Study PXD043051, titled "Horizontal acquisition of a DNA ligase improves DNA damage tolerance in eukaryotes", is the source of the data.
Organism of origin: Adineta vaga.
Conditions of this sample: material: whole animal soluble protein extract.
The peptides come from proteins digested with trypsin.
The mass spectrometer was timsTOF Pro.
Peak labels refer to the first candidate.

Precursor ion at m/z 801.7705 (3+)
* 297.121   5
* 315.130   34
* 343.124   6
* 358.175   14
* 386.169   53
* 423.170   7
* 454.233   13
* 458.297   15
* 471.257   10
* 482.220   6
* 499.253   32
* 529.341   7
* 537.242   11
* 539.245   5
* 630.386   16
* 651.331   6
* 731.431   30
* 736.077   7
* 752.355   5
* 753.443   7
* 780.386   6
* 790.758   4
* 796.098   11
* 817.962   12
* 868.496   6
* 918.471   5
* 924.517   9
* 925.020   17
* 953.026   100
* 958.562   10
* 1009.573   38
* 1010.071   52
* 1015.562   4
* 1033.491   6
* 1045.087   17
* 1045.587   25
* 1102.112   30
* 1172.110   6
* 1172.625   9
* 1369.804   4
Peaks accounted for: 458.297 = y4; 529.341 = y5; 630.386 = y6; 731.431 = y7; 958.562 = y9; 753.443 = y14^2; 817.962 = y15^2; 924.517 = y17^2; 953.026 = y18^2; 1009.573 = y19^2; 1045.087 = y20^2; 1102.112 = y21^2; 315.130 = b3; 386.169 = b4; 499.253 = b5; 780.386 = b15^2; 297.121 = b3-H2O; 482.220 = b5-NH3; 539.245 = b6-NH3; 752.355 = b8-NH3; 358.175 = a4; 471.257 = a5; 796.098 = precursor-NH3^3; 925.020 = y17^2 M+1; 1010.071 = y19^2 M+1; 1045.587 = y20^2 M+1
Hits:
* AENAIGNVEHPVTLNITTAPTLK - almost certain
Chemical formula: C105H175N29O35
Calculated mass: 2402.2805 Da
Cleavages seen: 13 of 22
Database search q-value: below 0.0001
Source protein: Ig-like domain-containing protein (XAT740_LOCUS46702, A0A816A7B5)
Neutral mass: 2402.290 Da
Order not fixed by the main ion series: A1-E2, N7-V8, H10-L14, P20-K23